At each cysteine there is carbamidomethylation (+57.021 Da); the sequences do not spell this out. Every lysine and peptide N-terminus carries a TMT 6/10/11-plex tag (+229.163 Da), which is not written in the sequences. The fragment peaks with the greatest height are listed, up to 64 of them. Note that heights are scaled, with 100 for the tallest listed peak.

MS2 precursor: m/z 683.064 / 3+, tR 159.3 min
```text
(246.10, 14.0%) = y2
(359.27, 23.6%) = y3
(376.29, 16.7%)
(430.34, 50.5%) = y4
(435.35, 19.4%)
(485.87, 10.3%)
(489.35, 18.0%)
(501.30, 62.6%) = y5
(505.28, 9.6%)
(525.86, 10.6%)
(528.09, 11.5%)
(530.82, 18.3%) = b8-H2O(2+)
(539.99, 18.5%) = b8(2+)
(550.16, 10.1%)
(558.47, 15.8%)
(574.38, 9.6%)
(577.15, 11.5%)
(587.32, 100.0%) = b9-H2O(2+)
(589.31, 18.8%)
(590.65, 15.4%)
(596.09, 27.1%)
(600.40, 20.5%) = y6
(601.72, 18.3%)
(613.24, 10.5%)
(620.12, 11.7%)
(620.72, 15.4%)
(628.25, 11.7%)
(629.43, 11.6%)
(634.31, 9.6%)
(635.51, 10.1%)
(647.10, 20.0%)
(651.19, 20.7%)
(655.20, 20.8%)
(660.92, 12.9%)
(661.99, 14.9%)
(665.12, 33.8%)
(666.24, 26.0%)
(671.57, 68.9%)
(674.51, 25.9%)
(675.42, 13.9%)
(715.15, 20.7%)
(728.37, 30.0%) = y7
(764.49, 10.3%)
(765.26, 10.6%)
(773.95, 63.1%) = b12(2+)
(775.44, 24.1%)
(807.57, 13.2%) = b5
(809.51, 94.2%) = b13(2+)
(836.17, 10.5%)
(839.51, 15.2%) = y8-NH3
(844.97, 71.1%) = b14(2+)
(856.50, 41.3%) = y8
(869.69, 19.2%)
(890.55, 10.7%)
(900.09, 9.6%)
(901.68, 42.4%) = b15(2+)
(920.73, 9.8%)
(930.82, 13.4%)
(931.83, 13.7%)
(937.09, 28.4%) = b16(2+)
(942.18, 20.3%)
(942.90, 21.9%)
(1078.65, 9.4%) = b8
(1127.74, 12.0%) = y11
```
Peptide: LVDYSLGTLQQVAALAR
Confidence: secure, 99%
PTMs: only the fixed ones
Chemical formula: C89[13C]4H156N23[15N]O27
Theoretical neutral mass: 2046.1676 Da
Bond coverage: 11 of 16
Protein: Ubiquitin protein ligase (PAPYR_2653, A0ABQ8UQQ8)
Species: Paratrimastix pyriformis

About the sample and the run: The sample was obtained from Paratrimastix pyriformis. Recorded for this sample: material: cells; tmt channels: differential centrifugation subcellular fractions (LOPIT). Protease for the digest: trypsin. Instrument used: Orbitrap Fusion. Fragmentation used: CID. Fragment tolerance: 0.5 m/z.